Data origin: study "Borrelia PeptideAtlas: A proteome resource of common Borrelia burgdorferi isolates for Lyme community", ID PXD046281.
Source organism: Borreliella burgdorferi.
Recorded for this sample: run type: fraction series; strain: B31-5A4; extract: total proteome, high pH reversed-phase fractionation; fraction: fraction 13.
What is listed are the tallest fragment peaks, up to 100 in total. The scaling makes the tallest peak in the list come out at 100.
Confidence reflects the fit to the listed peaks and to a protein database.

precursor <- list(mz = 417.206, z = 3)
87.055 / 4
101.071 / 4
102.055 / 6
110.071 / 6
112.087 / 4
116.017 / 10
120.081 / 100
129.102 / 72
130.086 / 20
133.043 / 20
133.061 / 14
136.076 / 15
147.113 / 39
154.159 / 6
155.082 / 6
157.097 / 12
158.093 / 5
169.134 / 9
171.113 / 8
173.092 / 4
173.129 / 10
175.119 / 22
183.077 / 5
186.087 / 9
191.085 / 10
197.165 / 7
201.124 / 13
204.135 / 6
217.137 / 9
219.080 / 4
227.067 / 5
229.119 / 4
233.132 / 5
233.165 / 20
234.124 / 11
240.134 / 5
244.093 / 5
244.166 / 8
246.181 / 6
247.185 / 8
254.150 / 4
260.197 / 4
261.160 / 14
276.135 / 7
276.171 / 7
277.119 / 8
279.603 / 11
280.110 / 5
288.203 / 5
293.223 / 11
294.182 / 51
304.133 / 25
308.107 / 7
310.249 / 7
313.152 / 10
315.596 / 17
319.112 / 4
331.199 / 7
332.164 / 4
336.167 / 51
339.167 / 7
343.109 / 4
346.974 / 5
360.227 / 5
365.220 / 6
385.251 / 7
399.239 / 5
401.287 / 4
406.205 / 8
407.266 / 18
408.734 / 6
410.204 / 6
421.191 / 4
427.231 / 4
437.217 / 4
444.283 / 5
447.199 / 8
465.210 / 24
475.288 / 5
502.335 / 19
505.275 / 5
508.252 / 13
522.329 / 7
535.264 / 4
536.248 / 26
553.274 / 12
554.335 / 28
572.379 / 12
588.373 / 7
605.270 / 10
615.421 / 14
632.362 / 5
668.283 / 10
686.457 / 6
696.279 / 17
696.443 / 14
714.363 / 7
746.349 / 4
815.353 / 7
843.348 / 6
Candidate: (ac)-N(deam)FYLDFLFK (more likely than not); or (ac)-NFYLDFLFK as its M+1 isotope (less likely)
Measured neutral mass: 1248.596 Da
What each peak is (first sequence):
147.113	y1
294.182	y2
407.266	y3
204.135	y3++
554.335	y4
129.102	y1-H2O
130.086	y1-NH3
276.171	y2-H2O
277.119	a2
120.081	F immonium
136.076	Y immonium